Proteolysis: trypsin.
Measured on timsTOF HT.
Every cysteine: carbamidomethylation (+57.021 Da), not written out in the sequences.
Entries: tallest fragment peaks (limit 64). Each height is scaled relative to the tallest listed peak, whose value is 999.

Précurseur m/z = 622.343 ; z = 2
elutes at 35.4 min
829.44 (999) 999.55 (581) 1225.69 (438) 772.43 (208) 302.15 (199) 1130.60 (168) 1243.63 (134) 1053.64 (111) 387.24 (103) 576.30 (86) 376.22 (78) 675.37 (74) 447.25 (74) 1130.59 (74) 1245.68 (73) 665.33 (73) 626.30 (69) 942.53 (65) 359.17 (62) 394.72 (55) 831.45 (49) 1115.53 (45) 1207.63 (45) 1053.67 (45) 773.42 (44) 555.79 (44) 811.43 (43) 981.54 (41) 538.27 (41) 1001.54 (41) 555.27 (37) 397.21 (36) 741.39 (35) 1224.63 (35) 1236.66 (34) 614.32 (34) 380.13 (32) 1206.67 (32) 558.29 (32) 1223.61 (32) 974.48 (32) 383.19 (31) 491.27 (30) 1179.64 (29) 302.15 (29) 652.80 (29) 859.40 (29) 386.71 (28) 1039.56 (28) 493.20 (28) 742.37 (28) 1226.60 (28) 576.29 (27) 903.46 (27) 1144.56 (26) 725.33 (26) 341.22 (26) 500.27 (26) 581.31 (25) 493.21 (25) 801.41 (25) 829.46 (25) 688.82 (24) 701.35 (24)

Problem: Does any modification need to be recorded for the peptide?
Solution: Negative.

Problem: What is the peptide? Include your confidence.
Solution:
- IMGIGPVEATQK - 0.99

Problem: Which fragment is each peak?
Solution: [(302.15, "b3"), (359.17, "MGIG internal"), (376.22, "y3"), (383.19, "GPVE internal"), (386.71, "y7++"), (397.21, "PVEA internal"), (447.25, "y4"), (491.27, "y10-H2O++"), (500.27, "y10++"), (558.29, "y5-H2O"), (576.30, "y5"), (675.37, "y6"), (772.43, "y7"), (811.43, "y8-H2O"), (829.44, "y8"), (942.53, "y9"), (981.54, "y10-H2O"), (999.55, "y10"), (1130.59, "y11")]